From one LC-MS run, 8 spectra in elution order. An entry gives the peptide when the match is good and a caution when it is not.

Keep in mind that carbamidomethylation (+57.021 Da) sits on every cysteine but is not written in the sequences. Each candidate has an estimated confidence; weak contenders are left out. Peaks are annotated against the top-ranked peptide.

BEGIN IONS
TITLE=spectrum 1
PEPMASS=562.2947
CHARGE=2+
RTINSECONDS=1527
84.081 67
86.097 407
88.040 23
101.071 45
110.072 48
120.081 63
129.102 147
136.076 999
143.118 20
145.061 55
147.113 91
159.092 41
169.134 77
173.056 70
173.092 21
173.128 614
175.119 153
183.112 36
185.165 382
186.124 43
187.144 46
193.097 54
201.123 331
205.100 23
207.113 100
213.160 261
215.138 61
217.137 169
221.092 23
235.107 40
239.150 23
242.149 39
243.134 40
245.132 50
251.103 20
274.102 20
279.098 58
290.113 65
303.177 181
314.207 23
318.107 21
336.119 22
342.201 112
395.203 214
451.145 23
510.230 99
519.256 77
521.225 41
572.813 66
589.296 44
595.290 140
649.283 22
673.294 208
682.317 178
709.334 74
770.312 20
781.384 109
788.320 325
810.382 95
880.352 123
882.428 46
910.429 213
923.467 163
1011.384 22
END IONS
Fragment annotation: 175.119: y1, 303.177: y2, 519.256: y4, 682.317: y5, 781.384: y6, 910.429: y7, 213.160: b2, 342.201: b3, 185.165: a2, 314.207: a3, 215.138: internal-LE-CO, 243.134: internal-LE, 86.097: immonium L/I, 88.040: immonium D, 101.071: immonium Q, 136.076: immonium Y
Hits: {"VLEVYTDQR at M+1": "99%"}
Chemical formula: C49H79N13O17
Backbone bonds with an ion: 6 of 8
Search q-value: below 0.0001
Protein match: Aldose 1-epimerase (PSYICH_LOCUS2134, A0A9P0CKM4)

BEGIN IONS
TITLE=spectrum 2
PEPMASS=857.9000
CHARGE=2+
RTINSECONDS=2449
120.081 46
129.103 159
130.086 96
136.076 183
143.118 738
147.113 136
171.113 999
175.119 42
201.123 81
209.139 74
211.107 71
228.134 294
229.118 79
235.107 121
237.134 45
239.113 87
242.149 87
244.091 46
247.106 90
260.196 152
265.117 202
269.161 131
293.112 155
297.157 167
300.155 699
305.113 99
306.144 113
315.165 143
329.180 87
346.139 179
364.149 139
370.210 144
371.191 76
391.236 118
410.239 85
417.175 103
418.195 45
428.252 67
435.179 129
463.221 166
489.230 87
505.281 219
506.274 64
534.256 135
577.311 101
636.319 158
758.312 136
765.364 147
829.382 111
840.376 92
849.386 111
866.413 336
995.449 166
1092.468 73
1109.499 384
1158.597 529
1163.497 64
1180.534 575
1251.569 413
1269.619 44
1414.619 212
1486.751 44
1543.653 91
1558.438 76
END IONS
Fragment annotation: 147.113: y1, 260.196: y2, 391.236: y3, 505.281: y4, 1414.619: y12, 171.113: b2, 300.155: b3, 129.103: y1-H2O, 130.086: y1-NH3, 143.118: a2, 120.081: immonium F
Hits: {"AVEFAANETEM[+15.9949]NMLK at M+1": "70%", "anything else": "30%"}

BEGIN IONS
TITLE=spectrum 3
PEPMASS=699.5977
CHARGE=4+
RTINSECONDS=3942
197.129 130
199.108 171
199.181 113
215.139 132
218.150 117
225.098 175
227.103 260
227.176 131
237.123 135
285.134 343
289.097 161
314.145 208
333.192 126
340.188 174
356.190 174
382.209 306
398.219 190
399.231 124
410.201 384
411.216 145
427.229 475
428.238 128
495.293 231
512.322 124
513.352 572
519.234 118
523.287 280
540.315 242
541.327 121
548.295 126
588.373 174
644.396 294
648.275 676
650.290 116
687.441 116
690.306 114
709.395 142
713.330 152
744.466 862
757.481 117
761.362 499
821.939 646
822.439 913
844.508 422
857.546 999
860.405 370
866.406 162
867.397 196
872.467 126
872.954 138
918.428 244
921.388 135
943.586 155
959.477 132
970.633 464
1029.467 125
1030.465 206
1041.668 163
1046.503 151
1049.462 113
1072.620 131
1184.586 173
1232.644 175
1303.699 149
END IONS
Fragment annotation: 513.352: y4, 644.396: y5, 757.481: y6, 844.508: y7, 943.586: y8, 1072.620: y9, 1232.644: y10, 1303.699: y11, 821.939: y14++, 548.295: y14+++, 872.467: y15++, 225.098: b2, 519.234: b4, 648.275: b5, 761.362: b6, 921.388: b7, 1049.462: b8, 340.188: internal-PEL, 822.439: y14++ isotope
Hits: {"HSFFEICQTPELACEVSLMPIKR at M+3": "99%"}
Chemical formula: C123H194N32O36S3
Backbone bonds with an ion: 15 of 22
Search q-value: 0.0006
Protein match: Uroporphyrinogen decarboxylase (PSYICH_LOCUS4546, A0A9P0CQX9)

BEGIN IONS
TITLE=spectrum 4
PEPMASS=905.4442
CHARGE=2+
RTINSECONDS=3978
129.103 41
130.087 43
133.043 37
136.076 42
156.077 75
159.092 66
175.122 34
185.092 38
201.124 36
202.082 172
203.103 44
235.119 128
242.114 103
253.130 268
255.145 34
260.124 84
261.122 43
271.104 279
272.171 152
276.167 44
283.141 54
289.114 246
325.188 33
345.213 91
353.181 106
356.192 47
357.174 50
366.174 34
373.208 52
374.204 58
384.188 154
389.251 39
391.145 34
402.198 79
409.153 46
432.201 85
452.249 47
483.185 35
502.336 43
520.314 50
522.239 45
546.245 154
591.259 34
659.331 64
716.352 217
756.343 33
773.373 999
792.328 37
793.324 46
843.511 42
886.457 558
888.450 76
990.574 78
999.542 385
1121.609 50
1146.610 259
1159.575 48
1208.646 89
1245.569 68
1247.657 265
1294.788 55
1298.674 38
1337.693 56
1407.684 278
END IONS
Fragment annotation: 272.171: y2, 432.201: y3, 546.245: y4, 659.331: y5, 716.352: y6, 773.373: y7, 886.457: y8, 999.542: y9, 1146.610: y10, 1247.657: y11, 1407.684: y12, 202.082: b2, 289.114: b3, 402.198: b4, 255.145: y2-NH3, 756.343: y7-NH3, 271.104: b3-H2O, 384.188: b4-H2O, 792.328: b7-H2O, 793.324: b7-NH3, 261.122: a3, 374.204: a4, 201.124: internal-SL, 391.145: internal-CTF-H2O, 409.153: internal-CTF, 522.239: internal-LCTF, 133.043: immonium C(cam)
Hits: {"SNSLCTFLLGGINCPR at M+1": "99%"}
Chemical formula: C76H125N23O24S2
Backbone bonds with an ion: 13 of 15
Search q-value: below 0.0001
Protein match: Staphylococcal nuclease domain-containing protein 1 (PSYICH_LOCUS7864, A0A9P0CYG5)

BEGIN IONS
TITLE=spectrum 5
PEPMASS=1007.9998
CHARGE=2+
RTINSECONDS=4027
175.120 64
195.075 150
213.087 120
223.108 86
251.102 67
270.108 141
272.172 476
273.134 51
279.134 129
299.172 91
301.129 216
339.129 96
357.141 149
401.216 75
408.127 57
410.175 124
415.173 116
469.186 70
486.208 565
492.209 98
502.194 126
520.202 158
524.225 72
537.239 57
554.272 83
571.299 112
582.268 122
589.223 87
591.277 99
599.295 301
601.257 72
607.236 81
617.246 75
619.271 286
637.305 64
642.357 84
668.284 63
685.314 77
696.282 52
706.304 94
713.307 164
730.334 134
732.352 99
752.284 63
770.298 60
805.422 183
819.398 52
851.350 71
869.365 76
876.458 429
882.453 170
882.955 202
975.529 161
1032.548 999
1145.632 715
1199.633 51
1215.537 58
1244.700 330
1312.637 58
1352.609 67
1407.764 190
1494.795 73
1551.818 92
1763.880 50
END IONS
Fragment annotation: 175.120: y1, 272.172: y2, 401.216: y3, 642.357: y5, 805.422: y6, 876.458: y7, 975.529: y8, 1032.548: y9, 1145.632: y10, 1244.700: y11, 1407.764: y12, 1494.795: y13, 1551.818: y14, 882.453: y16++, 251.102: b2, 520.202: b5, 607.236: b6, 770.298: b7, 869.365: b8, 502.194: b5-H2O, 589.223: b6-H2O, 752.284: b7-H2O, 851.350: b8-H2O, 223.108: a2, 492.209: a5, 213.087: internal-PD, 270.108: internal-PDG, 357.141: internal-SPDG, 619.271: internal-PDGSYV, 882.955: y16++ isotope
Hits: {"YSPDGSYVIGVAYQLEPR at M+1": "99%"}
Chemical formula: C92H136N22O29
Backbone bonds with an ion: 14 of 17
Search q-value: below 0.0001
Protein match: acylaminoacyl-peptidase (PSYICH_LOCUS15112, A0A9P0GGJ1)

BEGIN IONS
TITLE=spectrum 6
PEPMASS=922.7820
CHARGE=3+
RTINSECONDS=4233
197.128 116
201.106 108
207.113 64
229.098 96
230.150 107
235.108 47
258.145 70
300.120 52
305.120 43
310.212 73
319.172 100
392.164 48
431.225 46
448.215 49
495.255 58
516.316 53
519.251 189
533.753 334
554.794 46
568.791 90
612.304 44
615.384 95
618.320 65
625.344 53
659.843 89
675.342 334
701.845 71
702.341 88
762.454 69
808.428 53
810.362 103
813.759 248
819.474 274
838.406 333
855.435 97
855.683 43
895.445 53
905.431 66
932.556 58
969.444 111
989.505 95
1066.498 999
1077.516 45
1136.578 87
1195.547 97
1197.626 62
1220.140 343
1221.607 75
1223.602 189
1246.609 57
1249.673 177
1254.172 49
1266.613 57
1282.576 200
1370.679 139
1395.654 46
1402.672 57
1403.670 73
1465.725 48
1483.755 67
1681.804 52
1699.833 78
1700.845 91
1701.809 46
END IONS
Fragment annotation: 319.172: y3, 448.215: y4, 519.251: y5, 618.320: y6, 675.342: y7, 838.406: y8, 969.444: y9, 1066.498: y10, 533.753: y10++, 1195.547: y11, 1282.576: y12, 1395.654: y13, 235.108: b2, 431.225: b4, 1223.602: b12, 612.304: b12++, 1370.679: b13, 1483.755: b14, 1699.833: b16, 207.113: a2, 197.128: internal-PV, 201.106: internal-PM-CO, 229.098: internal-PM, 392.164: internal-PMY, 1700.845: b16 isotope
Hits: {"FSPVVEIAHDGAFLSEPMYGVAESGR at M+1": "99%"}
Chemical formula: C124H185N31O39S
Backbone bonds with an ion: 14 of 25
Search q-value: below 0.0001
Protein match: Carboxylic ester hydrolase (PSYICH_LOCUS13673, A0A9P0DAP2)

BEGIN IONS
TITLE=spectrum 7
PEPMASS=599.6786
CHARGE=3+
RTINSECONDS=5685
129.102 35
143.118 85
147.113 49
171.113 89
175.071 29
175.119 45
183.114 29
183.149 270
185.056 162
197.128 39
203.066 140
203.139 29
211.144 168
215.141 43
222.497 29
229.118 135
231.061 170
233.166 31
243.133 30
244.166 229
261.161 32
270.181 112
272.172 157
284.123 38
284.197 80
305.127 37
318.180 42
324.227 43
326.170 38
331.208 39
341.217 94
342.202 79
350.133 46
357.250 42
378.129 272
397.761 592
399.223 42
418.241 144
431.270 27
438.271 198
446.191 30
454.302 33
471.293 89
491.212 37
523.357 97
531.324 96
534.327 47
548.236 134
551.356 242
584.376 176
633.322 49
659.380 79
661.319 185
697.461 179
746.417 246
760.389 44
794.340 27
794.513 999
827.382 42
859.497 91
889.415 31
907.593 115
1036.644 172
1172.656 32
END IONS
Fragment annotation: 147.113: y1, 244.166: y2, 357.250: y3, 471.293: y4, 584.376: y5, 697.461: y6, 794.513: y7, 397.761: y7++, 907.593: y8, 454.302: y8++, 1036.644: y9, 231.061: b2, 378.129: b3, 491.212: b4, 548.236: b5, 661.319: b6, 760.389: b7, 129.102: y1-H2O, 203.066: a2, 350.133: a3, 633.322: a6, 143.118: internal-LG-CO, 171.113: internal-LG, 183.149: internal-LP-CO, 211.144: internal-LP, 215.141: internal-EL-CO, 229.118: internal-VE, 233.166: internal-FL-CO, 243.133: internal-EL, 261.161: internal-FL, 270.181: internal-GLV, 284.197: internal-LGL, 318.180: internal-FLG, 324.227: internal-LPL, 341.217: internal-LLN, 342.202: internal-LVE, 399.223: internal-GLVE, 438.271: internal-PLLN, 551.356: internal-PLLNL
Hits: {"DDFLGLVELPLLNLPK at M+1": "99%"}
Chemical formula: C85H138N18O24
Backbone bonds with an ion: 14 of 15
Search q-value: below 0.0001
Protein match: E3 ubiquitin-protein ligase (PSYICH_LOCUS8193, A0A9P0CWT4)

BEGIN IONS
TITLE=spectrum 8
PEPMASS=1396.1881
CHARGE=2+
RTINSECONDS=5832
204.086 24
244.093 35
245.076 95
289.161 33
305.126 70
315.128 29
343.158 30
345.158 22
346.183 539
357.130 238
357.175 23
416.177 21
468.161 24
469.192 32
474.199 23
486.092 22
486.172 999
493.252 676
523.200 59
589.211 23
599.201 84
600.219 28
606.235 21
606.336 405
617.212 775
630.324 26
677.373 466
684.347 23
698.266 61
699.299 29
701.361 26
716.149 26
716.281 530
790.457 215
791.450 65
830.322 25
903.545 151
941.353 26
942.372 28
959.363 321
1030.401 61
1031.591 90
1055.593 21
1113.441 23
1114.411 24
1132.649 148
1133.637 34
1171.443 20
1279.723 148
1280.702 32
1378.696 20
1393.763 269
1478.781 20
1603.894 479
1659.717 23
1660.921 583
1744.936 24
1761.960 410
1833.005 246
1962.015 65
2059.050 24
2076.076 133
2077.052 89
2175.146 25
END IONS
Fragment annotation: -
Hits: no peptide assigned

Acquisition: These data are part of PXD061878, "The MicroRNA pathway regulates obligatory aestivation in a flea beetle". The sample originates from Psylliodes chrysocephalus. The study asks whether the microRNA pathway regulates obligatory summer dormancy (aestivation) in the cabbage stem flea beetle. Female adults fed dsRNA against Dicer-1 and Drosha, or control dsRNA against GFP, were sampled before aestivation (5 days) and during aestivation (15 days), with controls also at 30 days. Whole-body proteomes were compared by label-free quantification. Experimental condition: material: whole body, adult females (pool of 4). Proteins were proteolysed with trypsin. The mass spectrometer used was Q Exactive, with HCD as the fragmentation method.